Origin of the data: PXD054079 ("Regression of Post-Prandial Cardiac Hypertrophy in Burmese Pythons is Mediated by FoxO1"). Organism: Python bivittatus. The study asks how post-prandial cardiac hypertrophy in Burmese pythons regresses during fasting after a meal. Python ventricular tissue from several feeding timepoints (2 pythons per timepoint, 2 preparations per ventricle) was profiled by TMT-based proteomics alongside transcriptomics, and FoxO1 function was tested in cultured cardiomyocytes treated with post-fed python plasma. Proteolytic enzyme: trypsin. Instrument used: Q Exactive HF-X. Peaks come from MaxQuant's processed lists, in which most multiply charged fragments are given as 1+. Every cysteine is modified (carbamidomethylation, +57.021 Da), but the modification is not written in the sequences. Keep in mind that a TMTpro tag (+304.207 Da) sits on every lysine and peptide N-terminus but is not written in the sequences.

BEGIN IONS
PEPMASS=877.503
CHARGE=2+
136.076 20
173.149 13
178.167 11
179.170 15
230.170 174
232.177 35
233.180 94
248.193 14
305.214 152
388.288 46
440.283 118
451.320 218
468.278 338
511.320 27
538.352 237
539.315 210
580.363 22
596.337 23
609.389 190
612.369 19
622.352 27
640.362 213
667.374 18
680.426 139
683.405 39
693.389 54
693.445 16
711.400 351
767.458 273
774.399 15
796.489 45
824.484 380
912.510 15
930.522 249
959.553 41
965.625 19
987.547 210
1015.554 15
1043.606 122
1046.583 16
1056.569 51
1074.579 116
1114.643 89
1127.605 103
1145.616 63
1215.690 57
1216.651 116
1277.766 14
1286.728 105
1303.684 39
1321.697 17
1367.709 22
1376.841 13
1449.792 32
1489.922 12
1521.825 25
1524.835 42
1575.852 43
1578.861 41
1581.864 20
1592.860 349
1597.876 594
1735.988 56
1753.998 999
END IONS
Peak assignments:
m/z 451.320: y1
m/z 538.352: y2
m/z 609.389: y3
m/z 680.426: y4
m/z 767.458: y5
m/z 930.522: y6
m/z 1043.606: y7
m/z 1114.643: y8
m/z 1215.690: y9
m/z 1286.728: y10
m/z 468.278: b1
m/z 539.315: b2
m/z 640.362: b3
m/z 711.400: b4
m/z 824.484: b5
m/z 987.547: b6
m/z 1074.579: b7
m/z 1145.616: b8
m/z 1216.651: b9
m/z 1303.684: b10
m/z 912.510: y6-H2O
m/z 622.352: b3-H2O
m/z 693.389: b4-H2O
m/z 1056.569: b7-H2O
m/z 1127.605: b8-H2O
m/z 440.283: a1
m/z 511.320: a2
m/z 612.369: a3
m/z 683.405: a4
m/z 796.489: a5
m/z 959.553: a6
m/z 1046.583: a7
m/z 1753.998: precursor
m/z 136.076: Y immonium
m/z 305.214: whole tag
Peptide candidates:
1. YATALYSAASK, 99%
Mods: only the fixed ones; Calculated mass: 1752.9907 Da; Organism: Python bivittatus